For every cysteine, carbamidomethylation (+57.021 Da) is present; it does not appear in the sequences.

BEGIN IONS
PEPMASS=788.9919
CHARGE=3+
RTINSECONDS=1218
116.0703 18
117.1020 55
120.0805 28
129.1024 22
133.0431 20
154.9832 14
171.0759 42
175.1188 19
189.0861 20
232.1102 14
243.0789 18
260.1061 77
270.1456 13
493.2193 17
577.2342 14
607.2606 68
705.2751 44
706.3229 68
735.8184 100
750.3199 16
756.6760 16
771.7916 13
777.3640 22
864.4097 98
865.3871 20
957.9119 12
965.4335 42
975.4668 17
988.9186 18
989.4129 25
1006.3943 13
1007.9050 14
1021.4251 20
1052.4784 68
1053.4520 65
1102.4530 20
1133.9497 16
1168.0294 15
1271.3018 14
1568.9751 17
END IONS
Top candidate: VCECRPGM[Oxidation]FCSTSAVNSCAR, 99%
Modified residues: oxidation on M8; Calculated mass: 2363.9538 Da; Cleavages seen: 13 of 19; From protein: Tumor necrosis factor receptor superfamily member 8 (TNFRSF8, P28908); Location: 105-124; Species: Homo sapiens; Order not shown by the fragments: V1-C2, C4-R5, P6-M8, S17-A19
Assigned peaks:
y1	175.1188
y4	493.2193
y5	607.2606
y6	706.3229
y7	777.3640
y8	864.4097
y9	965.4335
y10	1052.4784
y17²⁺	988.9186
y18²⁺	1053.4520
b2	260.1061
b5	705.2751
b8	1006.3943
b9²⁺	577.2342
a2	232.1102
internal-ST-H2O	171.0759
internal-ST	189.0861
Imm-F	120.0805
Imm-C(cam)	133.0431
y17²⁺+i	989.4129

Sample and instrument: Sample from Homo sapiens. The sample: material: urine; clinical group: healthy; extract: protein fraction (ultrafiltration retentate, digested); fraction: fraction 6; method: LC-MS/MS, Q Exactive. Ion dissociation was performed by HCD.